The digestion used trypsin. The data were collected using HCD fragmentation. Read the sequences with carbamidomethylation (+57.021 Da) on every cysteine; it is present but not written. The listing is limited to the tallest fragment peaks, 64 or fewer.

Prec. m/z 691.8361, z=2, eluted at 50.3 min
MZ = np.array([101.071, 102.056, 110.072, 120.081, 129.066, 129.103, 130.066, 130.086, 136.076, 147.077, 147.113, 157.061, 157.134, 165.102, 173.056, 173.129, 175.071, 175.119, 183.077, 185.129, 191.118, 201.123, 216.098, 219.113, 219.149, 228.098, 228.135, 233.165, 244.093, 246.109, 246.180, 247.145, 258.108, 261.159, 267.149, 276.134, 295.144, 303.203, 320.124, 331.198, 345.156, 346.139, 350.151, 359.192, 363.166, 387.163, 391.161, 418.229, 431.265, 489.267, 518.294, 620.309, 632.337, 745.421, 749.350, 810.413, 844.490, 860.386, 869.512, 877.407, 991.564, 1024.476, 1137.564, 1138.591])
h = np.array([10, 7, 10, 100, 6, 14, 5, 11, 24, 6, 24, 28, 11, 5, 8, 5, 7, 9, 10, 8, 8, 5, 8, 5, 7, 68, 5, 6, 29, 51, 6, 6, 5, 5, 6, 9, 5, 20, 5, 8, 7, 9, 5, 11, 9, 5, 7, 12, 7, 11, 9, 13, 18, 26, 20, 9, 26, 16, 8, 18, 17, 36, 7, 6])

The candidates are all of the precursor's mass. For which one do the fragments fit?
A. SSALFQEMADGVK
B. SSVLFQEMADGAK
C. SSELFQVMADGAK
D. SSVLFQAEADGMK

A.

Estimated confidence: 99%
Peak identities:
147.113 → y1
246.180 → y2
303.203 → y3
418.229 → y4
489.267 → y5
620.309 → y6
749.350 → y7
877.407 → y8
1024.476 → y9
1137.564 → y10
175.071 → b2
246.109 → b3
359.192 → b4
129.103 → y1-H2O
130.086 → y1-NH3
860.386 → y8-NH3
157.061 → b2-H2O
228.098 → b3-H2O
147.077 → a2
331.198 → a4
157.134 → int. AL-CO
185.129 → int. AL
233.165 → int. LF-CO
258.108 → int. QE
261.159 → int. LF
276.134 → int. FQ
101.071 → Imm-Q
102.056 → Imm-E
120.081 → Imm-F
Probable co-eluting peptide: GDAFFVINSGQVK/2 at m/z 691.36, with b2 173.056, b3 244.093, b4 391.161, y5 518.294, y6 632.337, y7 745.421, y8 844.490, y9 991.564